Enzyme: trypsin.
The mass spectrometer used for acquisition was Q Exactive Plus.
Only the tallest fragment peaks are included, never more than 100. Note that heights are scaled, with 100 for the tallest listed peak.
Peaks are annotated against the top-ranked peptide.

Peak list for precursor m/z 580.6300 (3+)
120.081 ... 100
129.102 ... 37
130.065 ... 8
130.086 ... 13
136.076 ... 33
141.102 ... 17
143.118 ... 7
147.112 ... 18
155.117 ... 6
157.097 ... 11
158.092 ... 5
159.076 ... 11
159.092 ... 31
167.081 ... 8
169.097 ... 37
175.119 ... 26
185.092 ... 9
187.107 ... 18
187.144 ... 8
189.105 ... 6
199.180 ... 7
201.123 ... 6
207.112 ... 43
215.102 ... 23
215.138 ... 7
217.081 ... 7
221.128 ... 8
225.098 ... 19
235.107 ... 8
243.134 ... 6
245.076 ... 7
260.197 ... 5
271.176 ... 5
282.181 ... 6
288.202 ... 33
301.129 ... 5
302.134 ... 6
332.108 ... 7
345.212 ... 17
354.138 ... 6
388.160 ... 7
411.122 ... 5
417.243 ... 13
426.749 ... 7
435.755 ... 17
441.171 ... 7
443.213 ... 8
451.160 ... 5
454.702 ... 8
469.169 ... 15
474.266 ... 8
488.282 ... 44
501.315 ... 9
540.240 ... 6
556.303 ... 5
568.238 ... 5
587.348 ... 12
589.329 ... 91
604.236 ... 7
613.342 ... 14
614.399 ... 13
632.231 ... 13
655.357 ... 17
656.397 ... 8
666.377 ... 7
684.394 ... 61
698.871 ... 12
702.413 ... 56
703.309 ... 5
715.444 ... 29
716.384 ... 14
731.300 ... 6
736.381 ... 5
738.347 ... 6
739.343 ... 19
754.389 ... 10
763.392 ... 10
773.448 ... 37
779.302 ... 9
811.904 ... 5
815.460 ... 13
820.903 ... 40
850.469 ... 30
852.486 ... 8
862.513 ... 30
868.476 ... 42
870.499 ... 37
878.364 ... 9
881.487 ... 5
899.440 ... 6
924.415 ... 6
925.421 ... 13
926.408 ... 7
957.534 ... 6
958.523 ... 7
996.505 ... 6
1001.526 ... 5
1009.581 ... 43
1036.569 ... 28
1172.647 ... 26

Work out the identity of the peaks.
147.112 = y1, 345.212 = y3, 501.315 = y4, 614.399 = y5, 715.444 = y6, 862.513 = y7, 1009.581 = y8, 1172.647 = y9, 655.357 = y10++, 698.871 = y11++, 763.392 = y12++, 820.903 = y13++, 215.102 = b2, 568.238 = b5, 731.300 = b6, 878.364 = b7, 129.102 = y1-H2O, 130.086 = y1-NH3, 754.389 = y12-H2O++, 811.904 = y13-H2O++, 738.347 = b12-NH3++, 187.107 = a2, 540.240 = a5, 332.108 = DES internal, 354.138 = ESH internal, 388.160 = SHY internal, 469.169 = DESH internal, 120.081 = imm. F, 136.076 = imm. Y

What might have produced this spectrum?
VDESHYFFTLRPTK
Confidence: confident, 99%

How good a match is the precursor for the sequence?
The error is +0.2 ppm relative to the theoretical m/z of 580.6299.

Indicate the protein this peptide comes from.
Protein EARLY-RESPONSIVE TO DEHYDRATION 7, chloroplastic (ERD7, O48832), residues 131 to 144; number of other genes with the same peptide: 1.